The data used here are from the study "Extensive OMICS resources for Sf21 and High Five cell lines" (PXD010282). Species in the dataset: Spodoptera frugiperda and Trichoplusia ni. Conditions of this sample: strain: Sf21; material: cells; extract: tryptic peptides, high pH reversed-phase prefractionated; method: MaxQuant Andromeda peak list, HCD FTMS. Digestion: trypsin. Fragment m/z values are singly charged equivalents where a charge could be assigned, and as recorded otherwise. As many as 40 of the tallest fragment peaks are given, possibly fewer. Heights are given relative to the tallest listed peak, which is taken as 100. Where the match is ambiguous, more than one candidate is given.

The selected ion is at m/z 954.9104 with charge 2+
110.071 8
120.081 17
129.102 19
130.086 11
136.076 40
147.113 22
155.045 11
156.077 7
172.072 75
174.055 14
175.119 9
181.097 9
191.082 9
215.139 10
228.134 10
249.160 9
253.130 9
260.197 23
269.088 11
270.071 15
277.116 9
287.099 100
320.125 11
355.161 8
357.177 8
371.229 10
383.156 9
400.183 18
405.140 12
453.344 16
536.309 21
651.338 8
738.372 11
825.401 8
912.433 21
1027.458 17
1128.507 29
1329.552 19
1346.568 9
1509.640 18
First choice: NGDLYW(diox)TDSSSDFELK (0.90)
Mods: dioxidation on W6
Precursor mass error: +0.1 ppm
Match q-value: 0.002
Assignments: 147.113 y1+, 260.197 y2+, 536.309 y4+, 651.338 y5+, 738.372 y6+, 825.401 y7+, 912.433 y8+, 1027.458 y9+, 1128.507 y10+, 1346.568 y11+, 1509.640 y12+, 172.072 b2+, 287.099 b3+, 400.183 b4+, 129.102 y1-H2O+, 130.086 y1-NH3+, 371.229 y3-H2O+, 1329.552 y11-NH3+, 155.045 b2-NH3+, 269.088 b3-H2O+, 270.071 b3-NH3+, 383.156 b4-NH3+, 277.116 int(FE), 320.125 int(W(diox)T), 120.081 imm. F, 136.076 imm. Y